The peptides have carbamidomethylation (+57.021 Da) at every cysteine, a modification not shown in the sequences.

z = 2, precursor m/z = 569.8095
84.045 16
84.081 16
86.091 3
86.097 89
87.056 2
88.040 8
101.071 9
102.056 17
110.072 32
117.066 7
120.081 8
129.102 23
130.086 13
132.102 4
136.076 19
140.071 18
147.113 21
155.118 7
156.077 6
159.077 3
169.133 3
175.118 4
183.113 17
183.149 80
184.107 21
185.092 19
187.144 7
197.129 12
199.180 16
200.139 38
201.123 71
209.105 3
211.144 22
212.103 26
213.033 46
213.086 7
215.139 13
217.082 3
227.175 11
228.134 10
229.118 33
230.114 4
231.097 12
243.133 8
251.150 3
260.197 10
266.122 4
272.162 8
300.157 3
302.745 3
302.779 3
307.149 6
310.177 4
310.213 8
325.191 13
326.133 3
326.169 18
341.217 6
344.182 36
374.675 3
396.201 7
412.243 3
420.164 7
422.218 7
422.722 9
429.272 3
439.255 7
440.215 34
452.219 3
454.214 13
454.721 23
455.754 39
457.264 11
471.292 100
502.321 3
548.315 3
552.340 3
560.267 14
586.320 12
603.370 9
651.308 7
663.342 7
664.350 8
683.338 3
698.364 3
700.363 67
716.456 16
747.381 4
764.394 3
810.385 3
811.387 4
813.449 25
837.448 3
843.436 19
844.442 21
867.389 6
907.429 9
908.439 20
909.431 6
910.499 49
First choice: VEPINDPNLK
Confidence: very high
Also possible: none in contention
Chemical formula: C50H83N13O17
Calculated monoisotopic mass: 1137.6030 Da
Precursor error: +1.3 ppm
Intensity explained: 44%
Bond coverage: 7 of 9
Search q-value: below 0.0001
Species: Drosophila melanogaster
Measured neutral mass: 1137.604 Da
Residues whose order the peaks leave open: V1-E2, P7-N8
Marked peaks: 84.05 -> imm(E-H2O), 84.08 -> imm(K-NH3), 86.10 -> imm(L/I), 87.06 -> imm(N), 88.04 -> imm(D), 102.06 -> imm(E), 129.10 -> y1-H2O, 130.09 -> y1-NH3, 147.11 -> y1, 201.12 -> a2, 229.12 -> b2, 260.20 -> y2, 326.17 -> b3, 439.26 -> b4, 440.22 -> internal PIND, 455.75 -> y8++, 471.29 -> y4, 586.32 -> y5, 651.31 -> internal PINDPN, 683.34 -> y6-NH3, 700.36 -> y6, 813.45 -> y7, 910.50 -> y8

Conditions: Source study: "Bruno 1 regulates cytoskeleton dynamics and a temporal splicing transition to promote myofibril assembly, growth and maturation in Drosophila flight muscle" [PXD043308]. The sample was prepared from Drosophila melanogaster. Recorded for this sample: material: flight muscle. The protease here was trypsin. The mass spectrometer used was Q Exactive HF, with HCD as the fragmentation method.